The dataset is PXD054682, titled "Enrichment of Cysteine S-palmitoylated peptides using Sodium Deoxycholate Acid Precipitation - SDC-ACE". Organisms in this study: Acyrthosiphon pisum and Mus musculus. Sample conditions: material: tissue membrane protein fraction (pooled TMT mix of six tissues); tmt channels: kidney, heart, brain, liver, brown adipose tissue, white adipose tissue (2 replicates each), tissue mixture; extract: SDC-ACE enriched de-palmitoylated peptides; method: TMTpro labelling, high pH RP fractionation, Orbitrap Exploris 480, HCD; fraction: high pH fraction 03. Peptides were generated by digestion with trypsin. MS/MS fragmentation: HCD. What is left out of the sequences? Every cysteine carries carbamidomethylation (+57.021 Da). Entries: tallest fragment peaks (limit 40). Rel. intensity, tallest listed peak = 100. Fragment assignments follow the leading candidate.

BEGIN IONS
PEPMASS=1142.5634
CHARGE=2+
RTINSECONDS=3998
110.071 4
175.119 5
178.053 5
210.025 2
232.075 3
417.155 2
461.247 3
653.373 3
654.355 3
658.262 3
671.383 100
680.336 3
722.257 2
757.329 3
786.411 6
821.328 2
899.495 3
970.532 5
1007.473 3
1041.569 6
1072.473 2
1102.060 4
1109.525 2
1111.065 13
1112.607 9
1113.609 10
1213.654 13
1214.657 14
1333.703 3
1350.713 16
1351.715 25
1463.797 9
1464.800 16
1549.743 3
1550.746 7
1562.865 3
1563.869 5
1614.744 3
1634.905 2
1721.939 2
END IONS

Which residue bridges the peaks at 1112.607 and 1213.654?
The gap amounts to 101.047; the matching residue is threonine (T) at residue mass 101.048.

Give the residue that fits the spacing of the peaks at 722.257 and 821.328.
The gap amounts to 99.071; the matching residue is valine (V) at residue mass 99.068.

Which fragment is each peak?
175.119 -> y(1)+ +R; 461.247 -> y(5)+; 671.383 -> y(7)+ +PL; 786.411 -> y(8)+ +D; 899.495 -> y(9)+ +I; 970.532 -> y(10)+ +A; 1041.569 -> y(11)+ +A; 1112.607 -> y(12)+ +A; 1213.654 -> y(13)+ +T; 1350.713 -> y(14)+ +H; 1463.797 -> y(15)+ +I; 1562.865 -> y(16)+ +V; 232.075 -> b(2)+ +AC; 417.155 -> b(4)+ +QG; 722.257 -> b(7)+ +M[+15.9949]SA; 821.328 -> b(8)+ +V; 653.373 -> y(7)-H2O+; 654.355 -> y(7)-NH3+; 658.262 -> b(7)-CH4SO+; 757.329 -> b(8)-CH4SO+; 1007.473 -> b(10)-CH4SO+; 1549.743 -> b(16)-CH4SO+; 110.071 -> immonium H; 1113.609 -> y(12)+ M+1; 1214.657 -> y(13)+ M+1; 1351.715 -> y(14)+ M+1

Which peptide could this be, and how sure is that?
ACQGM[+15.9949]SAVIHTAAAIDPLGAASR
How sure: near certain

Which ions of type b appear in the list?
b2, b4, b7 and b8.

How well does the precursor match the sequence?
A theoretical m/z of 1142.5623 puts the error at +1.0 ppm.

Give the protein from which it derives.
NADPH-dependent 3-keto-steroid reductase Hsd3b4 (Hsd3b4, Q61767, Mus musculus), residues 72 to 94; it is shared, with other genes numbering 2.

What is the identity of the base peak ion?
The m/z 671.383 peak is y(7)+, meaning the last 7 residues (PLGAASR), charge 1+.